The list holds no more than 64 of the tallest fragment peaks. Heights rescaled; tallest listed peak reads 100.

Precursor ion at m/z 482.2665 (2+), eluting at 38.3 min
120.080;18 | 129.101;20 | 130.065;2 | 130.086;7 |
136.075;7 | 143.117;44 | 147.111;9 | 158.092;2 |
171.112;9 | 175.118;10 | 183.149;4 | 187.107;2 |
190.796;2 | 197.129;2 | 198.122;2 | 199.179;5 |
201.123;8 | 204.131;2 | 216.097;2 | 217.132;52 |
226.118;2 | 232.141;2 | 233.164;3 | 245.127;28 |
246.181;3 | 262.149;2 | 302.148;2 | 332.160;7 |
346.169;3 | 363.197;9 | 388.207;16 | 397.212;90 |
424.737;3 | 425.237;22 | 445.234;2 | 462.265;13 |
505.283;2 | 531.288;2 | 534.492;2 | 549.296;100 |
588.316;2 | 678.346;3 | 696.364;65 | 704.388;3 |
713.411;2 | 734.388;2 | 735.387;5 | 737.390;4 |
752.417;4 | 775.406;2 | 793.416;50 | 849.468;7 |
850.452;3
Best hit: GLPFSVTSR [high]
Modified residues: none; Precursor error: -0.1 ppm; Share of listed intensity explained: 80%; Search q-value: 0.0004; Protein match: RRM domain-containing protein (hrpf-1, Q9BIB7); Measured neutral mass: 962.518 Da
Peak identities: 175.12 is y1+, 262.15 is y2+, 363.20 is y3+, 462.27 is y4+, 549.30 is y5+, 696.36 is y6+, 793.42 is y7+, 397.21 is y7++, 171.11 is b2+, 158.09 is y1-NH3+, 346.17 is y3-NH3+, 445.23 is y4-NH3+, 531.29 is y5-H2O+, 775.41 is y7-H2O+, 388.21 is y7-H2O++, 143.12 is a2+, 187.11 is internal-SV, 201.12 is internal-VT, 217.13 is internal-PF-CO, 245.13 is internal-PF, 332.16 is internal-PFS, 120.08 is immonium F

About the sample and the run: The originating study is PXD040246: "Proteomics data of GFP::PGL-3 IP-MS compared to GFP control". Organism of origin: Caenorhabditis elegans. Sample details: material: embryos; treatment: heat stress (26 °C); extract: GFP-Trap immunoprecipitation. Digestion enzyme: trypsin. How were the spectra acquired? On Orbitrap Exploris 480, using HCD.